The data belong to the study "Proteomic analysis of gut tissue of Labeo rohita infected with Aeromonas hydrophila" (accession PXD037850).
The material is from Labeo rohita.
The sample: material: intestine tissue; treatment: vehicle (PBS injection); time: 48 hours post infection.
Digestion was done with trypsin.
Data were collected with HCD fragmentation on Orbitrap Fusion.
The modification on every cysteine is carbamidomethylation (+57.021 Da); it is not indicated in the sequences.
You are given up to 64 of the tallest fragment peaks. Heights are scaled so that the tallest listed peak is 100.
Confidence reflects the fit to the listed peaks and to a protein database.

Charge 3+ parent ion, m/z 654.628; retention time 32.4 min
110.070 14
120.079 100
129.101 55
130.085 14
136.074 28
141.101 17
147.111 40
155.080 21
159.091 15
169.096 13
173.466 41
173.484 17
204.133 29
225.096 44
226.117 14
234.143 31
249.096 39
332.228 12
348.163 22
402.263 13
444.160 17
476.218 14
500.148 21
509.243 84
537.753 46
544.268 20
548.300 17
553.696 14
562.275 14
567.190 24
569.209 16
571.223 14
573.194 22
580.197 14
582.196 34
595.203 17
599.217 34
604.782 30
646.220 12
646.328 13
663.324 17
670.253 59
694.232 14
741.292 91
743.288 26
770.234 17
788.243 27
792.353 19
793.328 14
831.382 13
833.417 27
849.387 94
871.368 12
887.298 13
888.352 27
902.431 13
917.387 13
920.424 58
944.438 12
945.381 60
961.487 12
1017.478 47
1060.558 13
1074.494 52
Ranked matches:
1. SHCDVAAFGPAGEDSEKGK, 99%
Mods: only the fixed ones | Elemental formula: C81H124N24O31S | Calculated mass: 1960.8585 Da | Share of listed intensity explained: 62% | Cleavages seen: 14 of 18
Matched peaks:
- immonium H, 110.070
- immonium F, 120.079
- y1-H2O, 129.101
- y1-NH3, 130.085
- PA-CO internal, 141.101
- y1, 147.111
- GP internal, 155.080
- PA internal, 169.096
- y2, 204.133
- b2, 225.096
- GPA internal, 226.117
- y3, 332.228
- b4, 500.148
- y10^2, 509.243
- y11^2, 537.753
- y5, 548.300
- a5, 571.223
- b5, 599.217
- y6, 663.324
- b6, 670.253
- b7, 741.292
- y8-H2O, 831.382
- y8, 849.387
- b8, 888.352
- a9, 917.387
- y9, 920.424
- b9, 945.381
- y10, 1017.478
- y11, 1074.494